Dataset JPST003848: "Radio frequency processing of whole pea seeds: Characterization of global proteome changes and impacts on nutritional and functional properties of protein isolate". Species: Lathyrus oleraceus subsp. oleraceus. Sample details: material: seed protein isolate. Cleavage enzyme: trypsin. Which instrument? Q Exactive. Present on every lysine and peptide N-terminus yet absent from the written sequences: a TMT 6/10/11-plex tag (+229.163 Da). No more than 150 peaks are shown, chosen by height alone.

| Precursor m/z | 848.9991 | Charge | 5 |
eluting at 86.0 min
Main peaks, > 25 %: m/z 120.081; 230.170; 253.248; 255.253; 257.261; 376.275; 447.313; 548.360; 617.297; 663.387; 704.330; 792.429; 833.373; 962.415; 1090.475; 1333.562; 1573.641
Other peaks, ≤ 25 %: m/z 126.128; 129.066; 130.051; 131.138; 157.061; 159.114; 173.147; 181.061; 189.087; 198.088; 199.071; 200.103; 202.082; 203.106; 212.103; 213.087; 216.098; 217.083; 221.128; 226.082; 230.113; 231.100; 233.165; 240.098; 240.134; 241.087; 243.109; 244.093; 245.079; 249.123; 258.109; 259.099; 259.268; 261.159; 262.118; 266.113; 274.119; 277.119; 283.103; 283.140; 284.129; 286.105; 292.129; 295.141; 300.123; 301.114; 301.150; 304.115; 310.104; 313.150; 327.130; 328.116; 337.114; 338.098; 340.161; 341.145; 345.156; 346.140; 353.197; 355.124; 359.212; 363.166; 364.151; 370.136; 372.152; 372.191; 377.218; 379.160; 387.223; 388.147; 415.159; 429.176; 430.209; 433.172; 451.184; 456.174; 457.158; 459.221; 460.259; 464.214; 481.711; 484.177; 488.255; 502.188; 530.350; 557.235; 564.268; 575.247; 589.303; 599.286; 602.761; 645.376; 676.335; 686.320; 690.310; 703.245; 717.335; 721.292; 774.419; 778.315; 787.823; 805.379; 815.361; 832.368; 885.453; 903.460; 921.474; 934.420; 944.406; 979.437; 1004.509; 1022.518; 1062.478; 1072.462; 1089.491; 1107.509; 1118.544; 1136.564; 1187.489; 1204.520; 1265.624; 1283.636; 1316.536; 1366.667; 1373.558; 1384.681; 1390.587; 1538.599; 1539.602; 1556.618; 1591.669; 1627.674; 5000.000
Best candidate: EEESEEQNEGNSVLSGFSSEFLAQTFNTEEDTAK
Assignment confidence: very strong
Lower-ranked matches: n/a
Calculated monoisotopic mass: 4239.9497 Da
Matched intensity: 78%
Bond coverage: 21 of 33
Order taken from the database: N11-S12, V13-Q24
Peak annotations: 120.081 = Imm-F | 126.128 = reporter ion | 131.138 = reporter ion | 189.087 = ES-CO internal | 198.088 = NT-H2O internal | 199.071 = ES-H2O internal | 200.103 = AQ internal | 202.082 = NS internal | 212.103 = QT-H2O internal | 213.087 = TE-H2O internal | 216.098 = NT internal | 217.083 = ES internal | 221.128 = TF-CO internal | 226.082 = NE-H2O internal | 230.113 = QT internal | 230.170 = tag ion | 231.100 = TE internal | 233.165 = FL-CO internal | 240.098 = EQ-H2O internal | 243.109 = QN internal | 244.093 = NE internal | 245.079 = ED internal | 249.123 = TF internal | 258.109 = EQ internal | 261.159 = FL internal | 262.118 = FN internal | 274.119 = SGF-H2O internal | 277.119 = EF internal | 283.103 = NEG-H2O internal | 283.140 = NSV-H2O internal | 286.105 = SSE-H2O internal | 292.129 = SGF internal | 301.114 = NEG internal | 301.150 = NSV internal | 304.115 = SSE internal | 345.156 = TFN-H2O internal | 346.140 = SEF-H2O internal | 359.212 = b(1) | 363.166 = TFN internal | 364.151 = SEF internal | 372.152 = EQN internal | 376.275 = y(1) | 379.160 = SGFS internal | 387.223 = SVLS internal | 388.147 = EGNS internal | 415.159 = NEGN internal | 429.176 = QNEG internal | 447.313 = y(2) | 451.184 = FSSE internal | 460.259 = a(2) | 464.214 = TFNT internal | 488.255 = b(2) | 530.350 = y(3)-H2O | 548.360 = y(3) | 589.303 = a(3) | 599.286 = b(3)-H2O | 617.297 = b(3) | 645.376 = y(4)-H2O | 663.387 = y(4) | 676.335 = a(4) | 686.320 = b(4)-H2O | 704.330 = b(4) | 774.419 = y(5)-H2O | 792.429 = y(5) | 805.379 = a(5) | 815.361 = b(5)-H2O | 833.373 = b(5) | 903.460 = y(6)-H2O | 921.474 = y(6) | 934.420 = a(6) | 944.406 = b(6)-H2O | 962.415 = b(6) | 1004.509 = y(7)-H2O | 1022.518 = y(7) | 1062.478 = a(7) | 1072.462 = b(7)-H2O | 1090.475 = b(7) | 1118.544 = y(8)-H2O | 1136.564 = y(8) | 1187.489 = b(8)-NH3 | 1204.520 = b(8) | 1265.624 = y(9)-H2O | 1283.636 = y(9) | 1316.536 = b(9)-NH3 | 1333.562 = b(9) | 1366.667 = y(10)-H2O | 1373.558 = b(10)-NH3 | 1384.681 = y(10) | 1390.587 = b(10) | 1573.641 = b(12)-H2O | 1591.669 = b(12)